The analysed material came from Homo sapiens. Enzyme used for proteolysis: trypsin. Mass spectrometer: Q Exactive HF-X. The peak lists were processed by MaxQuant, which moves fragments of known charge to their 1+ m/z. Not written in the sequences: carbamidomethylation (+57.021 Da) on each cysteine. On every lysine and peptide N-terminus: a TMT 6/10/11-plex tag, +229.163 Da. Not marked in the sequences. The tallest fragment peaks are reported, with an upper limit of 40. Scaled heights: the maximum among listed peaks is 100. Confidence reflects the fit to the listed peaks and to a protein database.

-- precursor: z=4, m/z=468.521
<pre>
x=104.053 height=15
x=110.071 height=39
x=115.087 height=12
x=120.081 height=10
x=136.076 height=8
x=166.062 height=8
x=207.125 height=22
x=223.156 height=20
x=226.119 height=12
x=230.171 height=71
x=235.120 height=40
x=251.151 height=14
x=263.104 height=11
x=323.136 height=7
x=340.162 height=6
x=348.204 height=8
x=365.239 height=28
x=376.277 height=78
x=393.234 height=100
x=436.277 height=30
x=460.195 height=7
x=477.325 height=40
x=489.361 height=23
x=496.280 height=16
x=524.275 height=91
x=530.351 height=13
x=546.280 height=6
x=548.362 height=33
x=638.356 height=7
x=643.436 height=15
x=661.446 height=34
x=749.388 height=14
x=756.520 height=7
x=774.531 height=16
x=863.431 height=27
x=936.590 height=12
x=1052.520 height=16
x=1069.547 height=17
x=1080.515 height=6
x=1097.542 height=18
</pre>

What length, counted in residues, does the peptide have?
Length: 12 residues.

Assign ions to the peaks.
y1 +K 376.277 | y2 +T 477.325 | y3 +A 548.362 | y4 +I 661.446 | y5 +I 774.531 | b1 +Y 393.234 | b2 +M 524.275 | b4 +PQ 749.388 | b5 +N 863.431 | b7 +PH 1097.542 | y3-18 530.351 | y4-18 643.436 | y5-18 756.520 | b7-17 1080.515 | a1 365.239 | a2 496.280 | a7 1069.547 | internal PH-28 207.125 | internal HI-28 223.156 | internal PQ 226.119 | internal PH 235.120 | internal HI 251.151 | internal PQN 340.162 | internal PHI 348.204 | Imm-M 104.053 | Imm-H 110.071 | Imm-Y 136.076 | intact tag 230.171

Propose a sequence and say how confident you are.
YMPQNPHIIATK
Estimated probability: 99%
Lower-ranked matches: nothing close